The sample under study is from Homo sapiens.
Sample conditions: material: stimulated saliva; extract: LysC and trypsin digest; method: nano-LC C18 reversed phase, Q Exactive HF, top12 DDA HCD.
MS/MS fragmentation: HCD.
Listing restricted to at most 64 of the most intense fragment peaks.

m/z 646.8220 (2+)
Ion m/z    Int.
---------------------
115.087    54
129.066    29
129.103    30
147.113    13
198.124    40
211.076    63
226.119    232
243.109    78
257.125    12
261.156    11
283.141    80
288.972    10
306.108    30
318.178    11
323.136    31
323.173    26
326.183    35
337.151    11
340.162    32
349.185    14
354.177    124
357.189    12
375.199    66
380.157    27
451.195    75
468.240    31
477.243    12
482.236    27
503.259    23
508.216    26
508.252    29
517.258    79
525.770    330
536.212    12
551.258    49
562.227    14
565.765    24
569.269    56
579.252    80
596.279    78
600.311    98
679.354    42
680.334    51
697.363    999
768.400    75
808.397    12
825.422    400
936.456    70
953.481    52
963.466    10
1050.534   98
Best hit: AGNPQGAPPQGGNK [99%]
Modifications: none
Molecular formula: C53H85N19O19
Error: +2.0 ppm
Bonds covered: 12 of 13
Measured neutral mass: 1291.629 Da
Assigned peaks: b2 at 129.07; y1-H2O at 129.10; y1 at 147.11; int. PQ-CO at 198.12; int. PQ at 226.12; b3 at 243.11; int. QGA at 257.13; y2 at 261.16; int. PQG at 283.14; y3 at 318.18; b4-NH3 at 323.14; int. PPQ at 323.17; b4 at 340.16; y7++ at 349.19; int. PQGA at 354.18; y4-H2O at 357.19; y4 at 375.20; b5-NH3 at 451.20; y10++ at 477.24; y5 at 503.26; b6-NH3 at 508.22; y11-NH3++ at 517.26; y11++ at 525.77; int. PPQGGN at 551.26; b7-NH3 at 579.25; b7 at 596.28; y6 at 600.31; y7-NH3 at 680.33; y7 at 697.36; y8 at 768.40; y9-NH3 at 808.40; y9 at 825.42; y10-NH3 at 936.46; y10 at 953.48; y11 at 1050.53